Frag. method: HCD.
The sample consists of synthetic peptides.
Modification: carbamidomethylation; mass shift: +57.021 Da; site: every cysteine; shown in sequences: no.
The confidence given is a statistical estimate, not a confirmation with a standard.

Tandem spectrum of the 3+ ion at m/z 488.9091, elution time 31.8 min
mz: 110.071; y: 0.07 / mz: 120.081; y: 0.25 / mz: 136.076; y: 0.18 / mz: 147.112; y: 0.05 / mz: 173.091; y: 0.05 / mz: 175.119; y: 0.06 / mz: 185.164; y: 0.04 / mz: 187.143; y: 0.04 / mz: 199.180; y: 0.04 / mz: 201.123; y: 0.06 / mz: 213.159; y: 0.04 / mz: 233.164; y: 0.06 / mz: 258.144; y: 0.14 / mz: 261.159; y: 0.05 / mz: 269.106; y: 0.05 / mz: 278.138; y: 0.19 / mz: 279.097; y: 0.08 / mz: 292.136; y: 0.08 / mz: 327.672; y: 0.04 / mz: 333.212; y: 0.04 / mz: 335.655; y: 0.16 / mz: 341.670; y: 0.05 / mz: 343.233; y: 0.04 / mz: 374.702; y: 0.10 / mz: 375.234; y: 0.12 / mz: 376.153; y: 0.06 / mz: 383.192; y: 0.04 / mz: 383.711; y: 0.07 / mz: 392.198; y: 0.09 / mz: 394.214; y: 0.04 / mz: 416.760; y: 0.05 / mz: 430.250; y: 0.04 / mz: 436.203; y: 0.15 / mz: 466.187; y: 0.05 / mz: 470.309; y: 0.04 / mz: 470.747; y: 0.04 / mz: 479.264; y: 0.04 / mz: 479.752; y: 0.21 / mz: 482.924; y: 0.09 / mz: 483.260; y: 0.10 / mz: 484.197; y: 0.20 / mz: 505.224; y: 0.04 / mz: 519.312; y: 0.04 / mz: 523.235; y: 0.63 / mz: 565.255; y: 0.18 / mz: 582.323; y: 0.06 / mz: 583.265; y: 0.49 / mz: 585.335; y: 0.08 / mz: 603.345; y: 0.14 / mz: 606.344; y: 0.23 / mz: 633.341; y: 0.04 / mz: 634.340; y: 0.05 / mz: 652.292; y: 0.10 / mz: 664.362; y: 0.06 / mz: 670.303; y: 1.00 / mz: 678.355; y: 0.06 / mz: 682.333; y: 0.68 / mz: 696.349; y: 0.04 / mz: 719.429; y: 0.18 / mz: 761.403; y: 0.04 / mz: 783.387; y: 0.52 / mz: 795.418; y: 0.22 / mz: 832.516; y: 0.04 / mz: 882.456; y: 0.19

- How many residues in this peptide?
  It contains 13 residues.

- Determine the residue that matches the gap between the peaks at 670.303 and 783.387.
  Delta = 113.084; match: leucine or isoleucine (L/I) (residue mass 113.084).

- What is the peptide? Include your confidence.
  MHNTVVLFSSSDK
P(correct): 99%
Runners-up: -

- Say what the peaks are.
  147.112: y1 +K, 436.203: y4 +SSD, 523.235: y5 +S, 670.303: y6 +F, 335.655: y6²⁺, 783.387: y7 +L, 392.198: y7²⁺, 882.456: y8 +V, 269.106: b2 +MH, 484.197: b4 +NT, 583.265: b5 +V, 292.136: b5²⁺, 682.333: b6 +V, 341.670: b6²⁺, 795.418: b7 +L, 505.224: y5-H2O, 652.292: y6-H2O, 383.192: y7-H2O²⁺, 466.187: b4-H2O, 565.255: b5-H2O, 185.164: internal-VL-CO, 201.123: internal-TV, 213.159: internal-VL, 233.164: internal-LF-CO, 261.159: internal-LF, 110.071: immonium H, 120.081: immonium F

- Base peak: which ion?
  m/z 670.303 corresponds to y6, i.e. the last 6 residues (FSSSDK), charge 1+.